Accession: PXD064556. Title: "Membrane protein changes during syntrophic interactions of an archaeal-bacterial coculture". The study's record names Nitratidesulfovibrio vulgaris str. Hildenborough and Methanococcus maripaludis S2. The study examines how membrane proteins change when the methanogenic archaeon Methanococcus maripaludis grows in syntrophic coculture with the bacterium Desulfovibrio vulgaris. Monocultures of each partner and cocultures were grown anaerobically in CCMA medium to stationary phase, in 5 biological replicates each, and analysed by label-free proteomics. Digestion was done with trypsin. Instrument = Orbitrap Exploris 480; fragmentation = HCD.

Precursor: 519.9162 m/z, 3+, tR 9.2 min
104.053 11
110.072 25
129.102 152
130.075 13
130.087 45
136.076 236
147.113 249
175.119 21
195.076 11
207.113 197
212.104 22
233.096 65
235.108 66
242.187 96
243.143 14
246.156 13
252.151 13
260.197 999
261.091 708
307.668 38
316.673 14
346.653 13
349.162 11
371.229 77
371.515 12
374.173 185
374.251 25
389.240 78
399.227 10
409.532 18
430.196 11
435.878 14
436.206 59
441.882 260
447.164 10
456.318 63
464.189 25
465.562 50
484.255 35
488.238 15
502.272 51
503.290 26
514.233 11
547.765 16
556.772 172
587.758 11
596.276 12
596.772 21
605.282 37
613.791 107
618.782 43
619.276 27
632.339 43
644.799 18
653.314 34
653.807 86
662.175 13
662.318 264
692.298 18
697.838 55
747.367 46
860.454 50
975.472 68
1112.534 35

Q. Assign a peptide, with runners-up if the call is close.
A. YAPNHDLDEEKAR - 99%

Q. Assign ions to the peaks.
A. 110.072 = imm(H), 136.076 = imm(Y), 175.119 = y(1), 207.113 = a(2), 235.108 = b(2), 243.143 = y(4)-H2O^2+, 246.156 = y(2), 252.151 = y(4)^2+, 307.668 = y(5)-H2O^2+, 316.673 = y(5)^2+, 349.162 = int PNH, 374.251 = y(3), 409.532 = y(10)^3+, 441.882 = y(11)^3+, 464.189 = int PNHD, 465.562 = y(12)^3+, 488.238 = y(8)^2+, 503.290 = y(4), 547.765 = y(9)-H2O^2+, 556.772 = y(9)^2+, 605.282 = y(10)-NH3^2+, 613.791 = y(10)^2+, 632.339 = y(5), 653.314 = y(11)-H2O^2+, 653.807 = y(11)-NH3^2+, 662.318 = y(11)^2+, 692.298 = int PNHDLD, 697.838 = y(12)^2+, 747.367 = y(6), 860.454 = y(7), 975.472 = y(8), 1112.534 = y(9)